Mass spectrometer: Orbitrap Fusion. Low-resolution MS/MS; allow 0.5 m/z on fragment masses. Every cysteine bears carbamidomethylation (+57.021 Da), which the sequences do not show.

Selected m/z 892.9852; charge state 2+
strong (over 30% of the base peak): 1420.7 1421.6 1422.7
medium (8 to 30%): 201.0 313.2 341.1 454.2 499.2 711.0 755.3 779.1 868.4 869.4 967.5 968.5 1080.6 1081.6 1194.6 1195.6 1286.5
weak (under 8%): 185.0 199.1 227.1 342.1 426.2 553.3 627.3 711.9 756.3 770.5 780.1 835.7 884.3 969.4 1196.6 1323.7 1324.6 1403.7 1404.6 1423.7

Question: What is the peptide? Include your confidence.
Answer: {"DLK[Label:13C(6)15N(2)]PENIVLQQGEQR[Label:13C(6)15N(4)]": 0.99}

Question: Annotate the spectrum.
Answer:
  1420.7 y12
  1421.6 y12 13C
  967.5 y8
  868.4 y7
  779.1 y13^2+
  968.5 y8 13C
  1194.6 y10
  755.3 y6
  869.4 y7 13C
  1286.5 b11
  711.0 y12^2+
  201.0 a2
  313.2 y2
  499.2 y4
  1195.6 y10 13C
  1080.6 y9
  185.0 y1
  627.3 y5
  1323.7 y11
  1403.7 y12-17
  835.7 y14^2+
  1324.6 y11 13C
  1404.6 y12-17 13C
  756.3 y6 13C

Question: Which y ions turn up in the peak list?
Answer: y1, y2, y4, y5, y6, y7, y8, y9, y10, y11, y12, y13 and y14.

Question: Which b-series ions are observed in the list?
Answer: b11.